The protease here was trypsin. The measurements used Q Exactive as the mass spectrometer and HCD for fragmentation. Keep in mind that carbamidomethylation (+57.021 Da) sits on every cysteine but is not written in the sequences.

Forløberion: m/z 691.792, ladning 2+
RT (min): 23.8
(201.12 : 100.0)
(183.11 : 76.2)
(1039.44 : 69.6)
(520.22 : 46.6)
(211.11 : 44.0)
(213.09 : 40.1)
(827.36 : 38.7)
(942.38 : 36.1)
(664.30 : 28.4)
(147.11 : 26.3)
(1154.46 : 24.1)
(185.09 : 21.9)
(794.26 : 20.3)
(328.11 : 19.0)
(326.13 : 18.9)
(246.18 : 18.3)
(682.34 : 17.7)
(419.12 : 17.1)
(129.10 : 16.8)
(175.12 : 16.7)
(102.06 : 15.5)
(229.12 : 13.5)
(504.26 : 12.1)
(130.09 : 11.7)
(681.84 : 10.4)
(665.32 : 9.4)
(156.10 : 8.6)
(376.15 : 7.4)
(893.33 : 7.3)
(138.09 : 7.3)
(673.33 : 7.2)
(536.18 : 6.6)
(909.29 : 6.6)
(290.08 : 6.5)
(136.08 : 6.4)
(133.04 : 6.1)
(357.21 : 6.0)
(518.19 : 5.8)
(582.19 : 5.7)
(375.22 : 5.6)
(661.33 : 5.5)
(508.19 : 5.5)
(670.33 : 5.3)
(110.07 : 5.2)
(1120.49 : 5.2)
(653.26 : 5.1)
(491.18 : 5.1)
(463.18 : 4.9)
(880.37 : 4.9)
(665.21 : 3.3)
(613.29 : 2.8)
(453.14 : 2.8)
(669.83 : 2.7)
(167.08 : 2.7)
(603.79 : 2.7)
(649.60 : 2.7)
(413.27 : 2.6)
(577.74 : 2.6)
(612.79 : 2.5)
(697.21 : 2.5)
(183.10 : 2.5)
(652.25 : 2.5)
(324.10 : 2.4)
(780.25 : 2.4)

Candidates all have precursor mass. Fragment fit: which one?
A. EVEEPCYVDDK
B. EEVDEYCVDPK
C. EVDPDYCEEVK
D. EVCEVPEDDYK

EVDPDYCEEVK, candidate C.

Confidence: 99%
Fragment assignments: 102.06 (a1) | 129.10 (y1-H2O) | 130.09 (y1-NH3) | 133.04 (immonium C(cam)) | 136.08 (immonium Y) | 147.11 (y1) | 185.09 (internal DP-CO) | 201.12 (a2) | 211.11 (b2-H2O) | 213.09 (internal DP) | 229.12 (b2) | 246.18 (y2) | 290.08 (internal CE) | 324.10 (internal YC) | 326.13 (b3-H2O) | 328.11 (internal DPD) | 357.21 (y3-H2O) | 375.22 (y3) | 376.15 (internal PDY) | 419.12 (internal CEE) | 453.14 (internal YCE) | 463.18 (y7-NH3 2+) | 491.18 (internal DPDY) | 504.26 (y4) | 518.19 (internal CEEV) | 520.22 (y8 2+) | 536.18 (internal PDYC) | 577.74 (y9 2+) | 582.19 (internal YCEE) | 664.30 (y5) | 794.26 (internal PDYCEE) | 827.36 (y6) | 942.38 (y7) | 1039.44 (y8) | 1154.46 (y9)